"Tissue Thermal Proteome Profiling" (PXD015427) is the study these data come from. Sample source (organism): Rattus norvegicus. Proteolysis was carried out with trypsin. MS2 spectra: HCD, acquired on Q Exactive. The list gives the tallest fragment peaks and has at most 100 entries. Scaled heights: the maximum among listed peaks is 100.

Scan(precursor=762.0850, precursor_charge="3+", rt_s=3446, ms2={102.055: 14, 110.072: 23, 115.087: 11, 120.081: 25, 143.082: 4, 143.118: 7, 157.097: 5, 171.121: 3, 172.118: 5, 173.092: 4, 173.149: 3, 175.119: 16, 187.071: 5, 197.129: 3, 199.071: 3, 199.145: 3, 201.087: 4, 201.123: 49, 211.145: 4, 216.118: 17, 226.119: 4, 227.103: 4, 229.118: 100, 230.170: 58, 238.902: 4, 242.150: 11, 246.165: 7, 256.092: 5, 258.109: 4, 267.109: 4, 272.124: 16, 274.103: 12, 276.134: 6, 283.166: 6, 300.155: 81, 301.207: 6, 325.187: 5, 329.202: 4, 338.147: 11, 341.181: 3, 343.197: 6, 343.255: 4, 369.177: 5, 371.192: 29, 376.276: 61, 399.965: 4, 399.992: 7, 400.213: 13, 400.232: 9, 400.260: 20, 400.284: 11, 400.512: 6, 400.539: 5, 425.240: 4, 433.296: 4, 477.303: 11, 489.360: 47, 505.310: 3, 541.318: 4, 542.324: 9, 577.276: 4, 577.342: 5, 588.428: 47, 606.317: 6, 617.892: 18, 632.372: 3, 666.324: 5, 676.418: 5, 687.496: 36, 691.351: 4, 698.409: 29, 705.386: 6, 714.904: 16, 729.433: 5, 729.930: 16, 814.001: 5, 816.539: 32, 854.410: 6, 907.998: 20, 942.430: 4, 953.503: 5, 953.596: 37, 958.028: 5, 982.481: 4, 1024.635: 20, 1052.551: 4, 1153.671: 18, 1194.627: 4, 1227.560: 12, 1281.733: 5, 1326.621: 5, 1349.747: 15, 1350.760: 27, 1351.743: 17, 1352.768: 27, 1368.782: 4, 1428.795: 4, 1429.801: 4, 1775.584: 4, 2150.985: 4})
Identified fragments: y1 at 376.28, y2 at 489.36, y3 at 588.43, y4 at 687.50, y5 at 816.54, y6 at 953.60, y6^2+ at 477.30, y7 at 1024.64, y8 at 1153.67, y8^2+ at 577.34, y9 at 1281.73, y10 at 1428.80, y10^2+ at 714.90, y14^2+ at 908.00, b2 at 229.12, b3 at 300.16, b4 at 371.19, y5-NH3^2+ at 400.26, y9-H2O^2+ at 632.37, a2 at 201.12, a4 at 343.20, AA-CO internal at 115.09, AA internal at 143.08, VG internal at 157.10, EA-CO internal at 173.09, GE internal at 187.07, VV internal at 199.15, EA internal at 201.09, AAV internal at 242.15, GES-H2O internal at 256.09, QE internal at 258.11, HE internal at 267.11, EAA internal at 272.12, GES internal at 274.10, FQ internal at 276.13, EAH internal at 338.15, E immonium at 102.06, H immonium at 110.07, F immonium at 120.08, whole tag at 230.17, y10 isotope at 1429.80
Proposed peptide: VEAAVGESLFQEAHEVVLK(tmt)
ID confidence: 0.99
Alternatives: none in contention
Formula: C100[13C]4H167N24[15N]O32 | Monoisotopic mass: 2283.2314 Da | Error: +0.8 ppm | Explained intensity: 67% | Backbone bonds with an ion: 14 of 18 | Organism: Rattus norvegicus | Precursor neutral mass: 2283.233 Da | Residues whose order the peaks leave open: V1-E2, G6-L9